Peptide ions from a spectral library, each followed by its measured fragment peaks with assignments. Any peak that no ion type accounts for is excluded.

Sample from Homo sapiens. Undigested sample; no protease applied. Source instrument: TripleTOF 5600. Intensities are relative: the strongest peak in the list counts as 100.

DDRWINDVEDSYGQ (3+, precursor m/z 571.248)
130.05,37 [y1-NH3]  136.08,100 [imm(Y)]  204.10,68 [y2]  387.16,32 [b3]  658.33,27 [a5]
686.33,28 [b5]  698.27,15 [y6]  800.38,25 [b6]  915.42,24 [b7]  1345.58,14 [b11]
Estimated confidence: very high, 99%

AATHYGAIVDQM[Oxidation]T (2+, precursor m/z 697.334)
110.07,33 [imm(H)]  203.10,27 [y2-CH4SO]  267.10,27 [y2]  544.24,40 [b5]  601.28,51 [b6]
644.31,35 [a7]  672.31,54 [b7]  757.40,30 [a8]  785.39,90 [b8]  884.46,100 [b9]
999.48,59 [b10]  1127.55,78 [b11]
Estimated confidence: very high, 99%